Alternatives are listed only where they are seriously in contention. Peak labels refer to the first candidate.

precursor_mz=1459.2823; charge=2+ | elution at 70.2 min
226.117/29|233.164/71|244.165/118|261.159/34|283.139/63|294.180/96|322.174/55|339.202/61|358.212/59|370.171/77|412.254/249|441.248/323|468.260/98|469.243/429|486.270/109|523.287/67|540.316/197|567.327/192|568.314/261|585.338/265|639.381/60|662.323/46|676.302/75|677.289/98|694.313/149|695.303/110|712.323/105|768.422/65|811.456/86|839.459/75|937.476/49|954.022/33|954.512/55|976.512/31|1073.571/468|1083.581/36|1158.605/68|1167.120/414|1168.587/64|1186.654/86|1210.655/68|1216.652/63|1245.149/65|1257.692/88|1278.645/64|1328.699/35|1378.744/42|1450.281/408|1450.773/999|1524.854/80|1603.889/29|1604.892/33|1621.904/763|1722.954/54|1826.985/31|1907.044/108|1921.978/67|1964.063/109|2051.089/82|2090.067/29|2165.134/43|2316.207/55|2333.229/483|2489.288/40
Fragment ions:
y2 +PK 244.17
y4 +PA 412.25
y5 +Q 540.32
y6 +V 639.38
y7 +E 768.42
y8 +A 839.46
y9 +H 976.51
y10 +P 1073.57
y11 +L 1186.65
y12 +A 1257.69
y15 +PGL 1524.85
y16 +P 1621.90
y16(2+) 811.46
y17 +T 1722.95
y19 +PS 1907.04
y19(2+) 954.02
y20 +G 1964.06
y21 +S 2051.09
y22 +N 2165.13
y24 +PA 2333.23
y24(2+) 1167.12
y25(2+) +V 1216.65
b2 +QP 226.12
b3 +L 339.20
b4 +F 486.27
b5 +V 585.34
b9 954.51
y5-17 523.29
y16-18 1603.89
y16-17 1604.89
y24-17 2316.21
y24-17(2+) 1158.61
b3-17 322.17
b4-18 468.26
b4-17 469.24
b5-18 567.33
b5-17 568.31
b9-17 937.48
b13-18 1278.65
b19-18 1826.99
b25-17 2489.29
b25-17(2+) 1245.15
b27-18(2+) 1328.70
precursor-18(2+) 1450.28
precursor-17(2+) 1450.77
int LF-28 233.16
int LF 261.16
int PAN 283.14
int PLF 358.21
int PANS 370.17
int PHAEVQ 662.32
Peptide candidates:
1. QPLFVPANSGPSTPPGLALPHAEVQPAPK: secure, 99%
Mods: none | Elemental formula: C134H209N35O38 | Monoisotopic mass: 2916.5498 Da | Matched intensity: 86% | Bond coverage: 21 of 28 | Protein match: Msx2-interacting protein (Spen, Q62504) | Residues: 3435-3463 | Neutral mass: 2916.550 Da

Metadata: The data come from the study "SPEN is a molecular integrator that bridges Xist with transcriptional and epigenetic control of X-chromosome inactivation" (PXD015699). Origin (species): Mus musculus. Proteins were cut into peptides with trypsin. The fragmentation method was HCD, and the measurements were made on Q Exactive HF-X.